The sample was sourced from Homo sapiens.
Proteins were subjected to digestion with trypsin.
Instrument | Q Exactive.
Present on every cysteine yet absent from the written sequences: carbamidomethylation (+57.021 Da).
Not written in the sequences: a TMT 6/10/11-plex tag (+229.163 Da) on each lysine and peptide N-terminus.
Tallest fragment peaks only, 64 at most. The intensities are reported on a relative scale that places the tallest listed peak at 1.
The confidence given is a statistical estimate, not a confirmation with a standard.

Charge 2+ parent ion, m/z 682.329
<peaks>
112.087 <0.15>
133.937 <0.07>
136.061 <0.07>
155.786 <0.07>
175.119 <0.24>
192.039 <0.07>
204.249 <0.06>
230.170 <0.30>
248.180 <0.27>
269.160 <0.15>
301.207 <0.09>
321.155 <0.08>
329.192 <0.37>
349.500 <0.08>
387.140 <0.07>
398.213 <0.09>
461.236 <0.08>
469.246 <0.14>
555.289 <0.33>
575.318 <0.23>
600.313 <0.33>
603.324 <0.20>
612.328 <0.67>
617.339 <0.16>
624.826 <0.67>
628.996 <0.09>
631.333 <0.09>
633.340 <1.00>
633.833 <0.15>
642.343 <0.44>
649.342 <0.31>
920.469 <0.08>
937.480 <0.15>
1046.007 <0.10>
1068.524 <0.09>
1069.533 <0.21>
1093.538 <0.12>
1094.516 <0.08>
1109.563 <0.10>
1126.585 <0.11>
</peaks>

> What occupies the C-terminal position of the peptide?
Arginine, i.e. R.

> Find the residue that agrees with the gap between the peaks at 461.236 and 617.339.
Gap of 156.103 observed, consistent with residue mass 156.101 for arginine (R).

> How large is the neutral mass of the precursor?
1362.643 Da, which is the difference m/z − 1.00728 multiplied by 2.

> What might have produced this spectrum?
ACRPPGS(ph)PGR (0.99)

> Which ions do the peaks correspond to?
112.087 immonium R-NH3
175.119 y1
230.170 cleaved tag
301.207 b1
329.192 y3
398.213 y4-H3PO4
461.236 b2
469.246 b7-H3PO4++
600.313 b3-NH3
617.339 b3
633.340 parent-H3PO4++
649.342 y7-H3PO4
937.480 b7-H3PO4

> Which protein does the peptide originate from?
Protein phosphatase 1 regulatory subunit 3D (PPP1R3D, O95685), residues 40 to 49.

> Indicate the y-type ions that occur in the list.
y1 and y3.

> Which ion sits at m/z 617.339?
m/z: 617.339 | Ion: b3 | Description: the first 3 residues (ACR), charge 1+